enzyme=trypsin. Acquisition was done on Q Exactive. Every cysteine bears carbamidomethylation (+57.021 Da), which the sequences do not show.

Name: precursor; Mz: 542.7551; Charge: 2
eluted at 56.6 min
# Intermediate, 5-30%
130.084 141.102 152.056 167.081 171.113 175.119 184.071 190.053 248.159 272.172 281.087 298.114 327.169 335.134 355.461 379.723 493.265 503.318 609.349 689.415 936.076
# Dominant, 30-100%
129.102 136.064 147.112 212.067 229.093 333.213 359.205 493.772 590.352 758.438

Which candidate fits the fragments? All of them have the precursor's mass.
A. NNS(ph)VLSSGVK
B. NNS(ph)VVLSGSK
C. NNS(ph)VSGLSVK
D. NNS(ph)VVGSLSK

C, NNS(ph)VSGLSVK. Count of matched b and y ions: 4 for A, 4 for B, 6 for C and 4 for D.

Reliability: 99%
Peak annotations: 129.102 y1-H2O, 130.084 y1-NH3, 147.112 y1, 171.113 internal GL, 212.067 b2-NH3, 229.093 b2, 298.114 b3-H3PO4, 333.213 y3, 379.723 y8-H3PO4++, 493.772 parent-H3PO4++, 503.318 y5, 590.352 y6, 689.415 y7, 758.438 y8-H3PO4